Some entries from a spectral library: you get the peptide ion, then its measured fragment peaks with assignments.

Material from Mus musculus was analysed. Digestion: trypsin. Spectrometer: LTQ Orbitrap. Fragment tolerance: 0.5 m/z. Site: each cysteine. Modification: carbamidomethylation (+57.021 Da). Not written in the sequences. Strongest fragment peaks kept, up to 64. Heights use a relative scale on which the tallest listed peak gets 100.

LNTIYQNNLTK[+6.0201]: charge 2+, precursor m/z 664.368
311.20	4	b(3)-H2O
329.30	4	b(3)
339.20	3	?
396.23	3	?
419.26	4	?
424.12	6	b(4)-H2O
454.64	7	?
455.64	5	?
456.45	6	?
457.27	5	?
461.26	4	?
484.07	7	?
498.69	5	?
511.90	4	?
536.32	6	?
541.89	7	?
549.53	4	?
550.68	13	y(9)^2
551.33	8	?
554.65	6	?
555.59	4	?
563.78	8	?
572.76	8	?
574.36	4	?
584.39	4	?
591.59	4	?
592.57	13	?
593.49	4	?
595.39	8	y(5)
606.50	10	?
610.29	3	?
611.58	15	?
614.80	4	?
619.05	9	?
619.89	6	?
625.31	4	?
627.79	11	?
628.59	17	?
629.55	4	?
633.61	5	?
637.44	5	?
638.33	3	?
646.31	40	?
647.25	23	?
652.43	5	?
655.23	100	precursor-H2O^2
655.90	33	?
685.35	6	?
686.48	8	?
723.47	6	y(6)
855.72	4	?
856.61	8	?
886.33	43	y(7)
887.52	9	y(7) 13C
908.30	24	?
909.52	10	?
915.36	5	?
984.60	3	?
995.50	8	?
996.44	5	?
999.57	7	y(8)
1068.38	6	?
1100.45	21	y(9)
1101.39	6	y(9) 13C
Conf.: 98%

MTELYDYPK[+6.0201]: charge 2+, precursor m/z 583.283
205.26	3	?
215.04	4	b(2)-H2O
233.11	5	?
244.24	7	?
250.18	4	y(2)
272.04	4	?
342.13	2	?
344.11	7	b(3)-H2O
351.22	3	?
362.12	6	b(3)
413.17	14	y(3)
422.33	4	?
429.41	2	?
447.14	3	a(4)
458.22	3	?
461.79	3	?
466.22	3	?
467.42	3	?
475.07	9	b(4)
486.30	2	?
503.04	2	?
517.73	4	y(8)^2
527.50	3	?
528.30	7	y(4)
535.27	4	?
552.48	5	?
560.41	5	?
561.34	12	?
562.15	2	?
564.70	15	?
565.41	13	?
566.41	3	?
572.34	3	?
573.87	100	precursor-H2O^2
574.94	7	?
620.04	2	?
638.23	3	b(5)
663.56	2	?
674.06	3	?
685.29	5	?
690.06	4	?
691.26	30	y(5)
725.14	3	?
735.13	3	?
738.21	3	?
753.26	5	b(6)
801.31	3	?
802.37	3	?
803.50	5	?
804.33	21	y(6)
822.34	3	?
854.29	2	?
872.51	3	?
893.44	27	?
894.36	4	?
915.47	4	y(7)-H2O
916.17	4	?
932.58	7	?
933.45	43	y(7)
937.14	5	?
938.45	3	?
1012.43	2	?
1033.78	2	?
1034.41	14	y(8)
Conf.: 99%

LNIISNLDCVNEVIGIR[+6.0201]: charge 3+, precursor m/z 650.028
294.51	14	?
350.25	9	?
351.25	58	y(3)
403.89	9	?
454.27	26	b(4)
464.37	57	y(4)
537.09	12	?
563.37	28	y(5)
571.68	10	?
585.94	16	?
589.66	16	?
590.80	13	?
592.53	14	?
593.56	10	?
596.24	11	?
601.65	9	?
606.97	15	?
614.03	10	?
614.95	14	?
618.46	9	?
628.22	21	?
632.13	41	?
633.24	37	?
634.20	10	?
637.44	14	?
638.26	27	?
640.66	85	?
641.51	42	?
642.46	8	?
670.30	16	?
691.36	9	?
692.40	10	y(6)
693.52	28	b(12)^2
733.64	11	?
734.63	13	?
739.33	10	?
742.70	54	b(13)^2
747.18	15	?
747.90	29	y(13)^2
749.83	10	?
751.30	9	?
751.99	9	?
768.20	18	?
774.36	12	?
777.93	15	?
779.58	10	?
784.79	8	?
786.90	9	?
788.50	10	y(7)-H2O
790.51	18	?
799.39	100	b(14)^2
801.24	9	?
806.48	19	y(7)
818.53	13	?
827.67	67	b(15)^2
828.84	10	?
830.65	12	?
853.57	12	?
883.33	10	?
884.32	91	b(16)^2
885.18	15	?
889.72	11	?
892.36	18	?
900.78	10	?
Conf.: 99%

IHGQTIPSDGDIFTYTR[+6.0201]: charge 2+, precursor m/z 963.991
402.29	2	?
436.38	2	?
445.11	1	?
491.31	2	?
519.15	3	b(5)-H2O
537.04	3	b(5)
546.29	2	?
549.30	1	?
587.22	2	?
604.25	2	?
605.14	2	?
606.29	2	?
607.34	2	?
615.23	3	?
622.47	2	?
623.54	2	?
624.81	2	?
625.44	8	?
628.46	3	?
631.23	1	?
632.26	12	b(6)-H2O
633.38	5	?
636.13	2	?
650.19	37	b(6)
651.25	9	b(6) 13C
693.44	3	y(5)
738.44	3	?
768.29	2	?
769.37	5	?
786.39	2	?
806.39	9	y(6)
807.40	2	y(6) 13C
812.40	2	?
814.33	2	?
829.95	1	?
900.20	2	?
907.54	7	y(16)^2
920.28	2	?
921.40	8	y(7)
928.35	1	?
929.41	2	?
937.22	2	?
937.94	2	?
946.22	27	?
947.15	23	?
949.24	6	b(9)
950.18	3	b(9) 13C
978.37	3	?
979.50	1	?
1093.60	2	?
1121.47	3	b(11)
1122.48	2	b(11) 13C
1234.45	2	?
1259.54	3	y(11)-H2O
1260.56	2	y(11)-H2O 13C
1277.45	100	y(11)
1278.49	50	y(11) 13C
1390.50	6	y(12)
1391.57	5	y(12) 13C
1491.67	7	y(13)
1492.78	2	y(13) 13C
1658.82	1	?
1676.71	11	y(15)
1677.75	11	y(15) 13C
Conf.: 99%